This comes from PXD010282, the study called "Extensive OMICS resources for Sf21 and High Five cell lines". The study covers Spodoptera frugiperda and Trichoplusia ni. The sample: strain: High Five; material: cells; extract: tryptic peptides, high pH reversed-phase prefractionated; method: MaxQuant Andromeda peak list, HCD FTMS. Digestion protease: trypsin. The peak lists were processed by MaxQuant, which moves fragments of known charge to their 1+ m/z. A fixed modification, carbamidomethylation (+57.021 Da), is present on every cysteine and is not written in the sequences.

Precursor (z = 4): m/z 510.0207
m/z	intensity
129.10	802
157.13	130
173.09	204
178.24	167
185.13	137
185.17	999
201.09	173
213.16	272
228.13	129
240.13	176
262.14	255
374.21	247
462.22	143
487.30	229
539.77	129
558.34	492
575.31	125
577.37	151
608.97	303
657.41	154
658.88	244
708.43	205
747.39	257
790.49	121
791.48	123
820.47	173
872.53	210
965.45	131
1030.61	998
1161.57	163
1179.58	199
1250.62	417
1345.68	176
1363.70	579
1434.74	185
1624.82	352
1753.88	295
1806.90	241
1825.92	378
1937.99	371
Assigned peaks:
y2 262.14
y4 462.22
y7 747.39
y14 1624.82
y15 1753.88
y16(3+) 608.97
y17 1937.99
b2 213.16
y16-H2O 1806.90
a2 185.17
Candidate peptides:
  VLAENEIDRHLTAIAEKD	90%
Calculated mass: 2036.0538 Da
Matched intensity: 31%
Backbone bonds with an ion: 7 of 17
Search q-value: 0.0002
Protein match: Proteasome subunit alpha type (LOC113498313, A0A7E5W0F4)
Location: 229-246
Neutral mass: 2036.054 Da
Order not shown by the fragments: N5-L11, T12-I14, A15-E16, K17-D18